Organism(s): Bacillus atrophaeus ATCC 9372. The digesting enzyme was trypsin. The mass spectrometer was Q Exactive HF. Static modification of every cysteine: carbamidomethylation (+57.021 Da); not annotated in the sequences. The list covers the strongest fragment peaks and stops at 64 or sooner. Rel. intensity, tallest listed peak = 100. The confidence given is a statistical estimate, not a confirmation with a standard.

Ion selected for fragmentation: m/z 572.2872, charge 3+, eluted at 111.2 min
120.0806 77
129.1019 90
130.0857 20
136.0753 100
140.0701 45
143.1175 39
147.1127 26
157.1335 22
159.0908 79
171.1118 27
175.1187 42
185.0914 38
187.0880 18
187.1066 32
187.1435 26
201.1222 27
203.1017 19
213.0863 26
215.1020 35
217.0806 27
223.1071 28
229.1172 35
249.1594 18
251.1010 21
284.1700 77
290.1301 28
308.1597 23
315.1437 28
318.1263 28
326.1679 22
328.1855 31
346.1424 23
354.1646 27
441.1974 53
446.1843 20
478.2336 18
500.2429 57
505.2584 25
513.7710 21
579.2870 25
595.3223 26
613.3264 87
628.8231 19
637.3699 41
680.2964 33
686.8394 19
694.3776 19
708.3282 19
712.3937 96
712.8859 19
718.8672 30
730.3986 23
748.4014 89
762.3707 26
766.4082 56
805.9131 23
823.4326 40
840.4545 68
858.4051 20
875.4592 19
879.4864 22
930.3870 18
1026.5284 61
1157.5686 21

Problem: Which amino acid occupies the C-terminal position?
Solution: That is lysine (K).

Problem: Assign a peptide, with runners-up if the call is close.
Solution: ETLDVMWQVITDHK
Reliability: confident, 99%

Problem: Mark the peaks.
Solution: 129.1019 = y1-H2O, 130.0857 = y1-NH3, 147.1127 = y1, 159.0908 = imm W, 203.1017 = a2, 213.0863 = b2-H2O, 284.1700 = y2, 326.1679 = b3-H2O, 328.1855 = int LDV, 346.1424 = int DVM, 441.1974 = b4-H2O, 446.1843 = int MWQ, 500.2429 = y4, 505.2584 = y8-NH3++, 513.7710 = y8++, 579.2870 = y9++, 613.3264 = y5, 628.8231 = y10++, 694.3776 = y6-H2O, 712.3937 = y6, 823.4326 = y7-NH3, 840.4545 = y7, 1026.5284 = y8, 1157.5686 = y9